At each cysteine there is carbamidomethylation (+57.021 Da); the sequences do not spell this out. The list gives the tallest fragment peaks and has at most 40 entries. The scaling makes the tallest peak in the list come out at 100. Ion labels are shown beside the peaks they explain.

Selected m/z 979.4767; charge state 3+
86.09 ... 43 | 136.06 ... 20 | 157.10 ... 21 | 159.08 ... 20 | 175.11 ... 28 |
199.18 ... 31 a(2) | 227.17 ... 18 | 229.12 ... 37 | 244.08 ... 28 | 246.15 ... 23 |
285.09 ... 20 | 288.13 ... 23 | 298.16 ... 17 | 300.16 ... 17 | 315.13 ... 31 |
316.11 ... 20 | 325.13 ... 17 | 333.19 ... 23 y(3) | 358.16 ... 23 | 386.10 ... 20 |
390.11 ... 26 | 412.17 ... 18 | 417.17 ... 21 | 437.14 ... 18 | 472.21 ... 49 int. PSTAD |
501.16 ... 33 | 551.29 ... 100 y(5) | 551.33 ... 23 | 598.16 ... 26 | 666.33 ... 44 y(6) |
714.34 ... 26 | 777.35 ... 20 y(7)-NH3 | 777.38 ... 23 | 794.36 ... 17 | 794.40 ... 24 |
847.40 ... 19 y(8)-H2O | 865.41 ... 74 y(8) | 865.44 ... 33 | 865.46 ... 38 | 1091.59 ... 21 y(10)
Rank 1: LLSPSTADEIWDQCNDLLAQDAFSAR - 60%
Observed mass: 2935.408 Da

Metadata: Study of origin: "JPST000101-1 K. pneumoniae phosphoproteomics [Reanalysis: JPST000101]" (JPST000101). Sample species: Klebsiella pneumoniae. Recorded for this sample: extract: phosphopeptide enrichment. Digestion protease: trypsin. Source instrument: TripleTOF 5600.